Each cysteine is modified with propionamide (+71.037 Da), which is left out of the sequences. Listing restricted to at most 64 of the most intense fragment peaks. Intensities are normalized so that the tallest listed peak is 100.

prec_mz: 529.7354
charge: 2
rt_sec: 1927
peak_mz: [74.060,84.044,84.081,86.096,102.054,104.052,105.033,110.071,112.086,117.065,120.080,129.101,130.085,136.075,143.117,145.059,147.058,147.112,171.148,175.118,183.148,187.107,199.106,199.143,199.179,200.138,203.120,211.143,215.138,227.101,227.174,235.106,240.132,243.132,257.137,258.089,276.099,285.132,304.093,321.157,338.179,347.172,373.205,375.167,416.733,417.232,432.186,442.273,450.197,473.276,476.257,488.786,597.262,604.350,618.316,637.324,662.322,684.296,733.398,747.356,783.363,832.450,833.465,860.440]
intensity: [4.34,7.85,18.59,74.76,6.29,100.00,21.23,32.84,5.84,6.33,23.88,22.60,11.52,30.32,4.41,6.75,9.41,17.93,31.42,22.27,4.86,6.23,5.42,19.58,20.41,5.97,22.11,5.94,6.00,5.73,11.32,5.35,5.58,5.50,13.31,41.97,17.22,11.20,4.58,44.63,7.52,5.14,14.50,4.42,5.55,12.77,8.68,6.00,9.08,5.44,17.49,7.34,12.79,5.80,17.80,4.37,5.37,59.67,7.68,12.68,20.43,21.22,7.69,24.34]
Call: GSMVSFECK
Match probability: 99%
PTMs: only the fixed ones
Molecular formula: C44H71N11O15S2
Theoretical neutral mass: 1057.4573 Da
Backbone bonds with an ion: 7 of 8
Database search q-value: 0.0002
Stretches of unproven order: G1-S2
Ion assignments:
- y1, 147.112
- y2, 321.157
- y3, 450.197
- y4, 597.262
- y5, 684.296
- y6, 783.363
- b2, 145.059
- b3, 276.099
- b4, 375.167
- y1-H2O, 129.101
- y1-NH3, 130.085
- y3-H2O, 432.186
- b3-H2O, 258.089
- a2, 117.065
- a4, 347.172
- imm(E-H2O), 84.044
- imm(K-NH3), 84.081
- imm(E), 102.054
- imm(M), 104.052
- imm(F), 120.080

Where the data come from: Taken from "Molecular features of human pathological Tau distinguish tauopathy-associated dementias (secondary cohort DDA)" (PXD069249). organism=Homo sapiens. Sample conditions: material: brain tissue, Brodmann area 39; extract: sarkosyl-insoluble fraction; clinical group: Pick's disease. Proteins were proteolysed with trypsin. Run on Q Exactive HF, fragmented with HCD.